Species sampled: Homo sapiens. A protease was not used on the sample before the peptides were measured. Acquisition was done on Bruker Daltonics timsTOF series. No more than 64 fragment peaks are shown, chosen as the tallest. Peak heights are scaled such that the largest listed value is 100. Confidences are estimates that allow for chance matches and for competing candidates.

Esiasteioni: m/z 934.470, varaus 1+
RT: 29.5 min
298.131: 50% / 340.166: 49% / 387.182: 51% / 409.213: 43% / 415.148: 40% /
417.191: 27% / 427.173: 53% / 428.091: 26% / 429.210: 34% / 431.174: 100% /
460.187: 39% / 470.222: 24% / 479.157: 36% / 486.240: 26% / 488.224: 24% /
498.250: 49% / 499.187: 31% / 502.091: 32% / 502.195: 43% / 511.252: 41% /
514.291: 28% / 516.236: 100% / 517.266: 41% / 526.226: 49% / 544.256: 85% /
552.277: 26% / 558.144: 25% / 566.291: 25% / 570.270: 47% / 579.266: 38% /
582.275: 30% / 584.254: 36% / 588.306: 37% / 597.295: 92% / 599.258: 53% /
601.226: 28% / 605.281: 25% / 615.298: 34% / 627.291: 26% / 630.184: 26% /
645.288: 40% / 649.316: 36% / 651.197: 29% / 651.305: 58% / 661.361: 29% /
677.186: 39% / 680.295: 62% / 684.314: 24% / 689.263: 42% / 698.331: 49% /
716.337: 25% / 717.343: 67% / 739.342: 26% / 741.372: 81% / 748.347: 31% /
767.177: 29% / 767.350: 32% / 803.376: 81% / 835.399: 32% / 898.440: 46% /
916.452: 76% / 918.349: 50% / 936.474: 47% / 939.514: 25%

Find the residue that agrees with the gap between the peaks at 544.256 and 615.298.
They sit 71.042 apart, and that matches alanine (A) (residue mass 71.037).

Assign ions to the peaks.
835.399 -> y8 | 431.174 -> b4 | 544.256 -> b5 | 615.298 -> b6 | 716.337 -> b7 | 803.376 -> b8 | 597.295 -> b6-18 | 698.331 -> b7-18 | 916.452 -> p-18 | 387.182 -> internal-DSLA

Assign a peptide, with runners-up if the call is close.
1) VEDSLATSL, strong, 95%

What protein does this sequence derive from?
Bromodomain and WD repeat-containing protein 1 (BRWD1, Q9NSI6), residues 1532 to 1540.